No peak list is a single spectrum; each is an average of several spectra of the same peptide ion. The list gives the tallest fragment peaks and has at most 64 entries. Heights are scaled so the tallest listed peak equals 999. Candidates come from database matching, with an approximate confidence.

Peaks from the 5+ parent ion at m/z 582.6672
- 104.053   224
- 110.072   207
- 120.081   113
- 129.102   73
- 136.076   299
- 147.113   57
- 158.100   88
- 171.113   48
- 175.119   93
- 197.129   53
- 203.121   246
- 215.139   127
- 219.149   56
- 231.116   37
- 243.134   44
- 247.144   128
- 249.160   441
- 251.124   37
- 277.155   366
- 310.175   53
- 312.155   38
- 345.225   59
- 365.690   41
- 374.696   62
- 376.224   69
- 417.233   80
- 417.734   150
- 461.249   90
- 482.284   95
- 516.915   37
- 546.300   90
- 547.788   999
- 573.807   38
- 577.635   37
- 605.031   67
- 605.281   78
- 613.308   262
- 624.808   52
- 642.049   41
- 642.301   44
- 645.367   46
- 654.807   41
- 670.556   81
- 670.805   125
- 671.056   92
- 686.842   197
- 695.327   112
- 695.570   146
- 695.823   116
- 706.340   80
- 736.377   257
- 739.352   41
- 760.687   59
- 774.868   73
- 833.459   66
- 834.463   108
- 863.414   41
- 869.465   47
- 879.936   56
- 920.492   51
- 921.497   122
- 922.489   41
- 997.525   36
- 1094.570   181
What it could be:
#1 MVDFHGWMM[+15.9949]PLHYGSQIDEHHAVR (0.50)
#2 MVDFHGWM[+15.9949]MPLHYGSQIDEHHAVR (0.45)
#3 M[+15.9949]VDFHGWMMPLHYGSQIDEHHAVR (0.05)
Same sequence; the site is what is uncertain.
Source protein: Aminomethyltransferase (gcvT, P27248); Position in protein: 18-41; Taxon: Escherichia coli
Ions assigned (first sequence):
- 104.053   224 <imm(M)>
- 110.072   207 <imm(H)>
- 120.081   113 <imm(F)>
- 129.102   73 <unassigned>
- 136.076   299 <imm(Y)>
- 147.113   57 <unassigned>
- 158.100   88 <unassigned>
- 171.113   48 <unassigned>
- 175.119   93 <y1>
- 197.129   53 <unassigned>
- 203.121   246 <a2>
- 215.139   127 <unassigned>
- 219.149   56 <unassigned>
- 231.116   37 <b2>
- 243.134   44 <unassigned>
- 247.144   128 <unassigned>
- 249.160   441 <unassigned>
- 251.124   37 <unassigned>
- 277.155   366 <unassigned>
- 310.175   53 <y5++>
- 312.155   38 <unassigned>
- 345.225   59 <y3>
- 365.690   41 <y6-H2O++>
- 374.696   62 <y6++>
- 376.224   69 <unassigned>
- 417.233   80 <unassigned>
- 417.734   150 <unassigned>
- 461.249   90 <unassigned>
- 482.284   95 <y4>
- 516.915   37 <y13+++>
- 546.300   90 <unassigned>
- 547.788   999 <unassigned>
- 573.807   38 <unassigned>
- 577.635   37 <unassigned>
- 605.031   67 <unassigned>
- 605.281   78 <unassigned>
- 613.308   262 <unassigned>
- 624.808   52 <y11++>
- 642.049   41 <unassigned>
- 642.301   44 <unassigned>
- 645.367   46 <unassigned>
- 654.807   41 <unassigned>
- 670.556   81 <unassigned>
- 670.805   125 <unassigned>
- 671.056   92 <unassigned>
- 686.842   197 <unassigned>
- 695.327   112 <unassigned>
- 695.570   146 <unassigned>
- 695.823   116 <unassigned>
- 706.340   80 <y12++>
- 736.377   257 <unassigned>
- 739.352   41 <unassigned>
- 760.687   59 <y19+++>
- 774.868   73 <y13++>
- 833.459   66 <unassigned>
- 834.463   108 <unassigned>
- 863.414   41 <y7>
- 869.465   47 <unassigned>
- 879.936   56 <y15++>
- 920.492   51 <unassigned>
- 921.497   122 <unassigned>
- 922.489   41 <unassigned>
- 997.525   36 <unassigned>
- 1094.570   181 <unassigned>

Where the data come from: Sample organism: Escherichia coli. Ion dissociation was performed by HCD.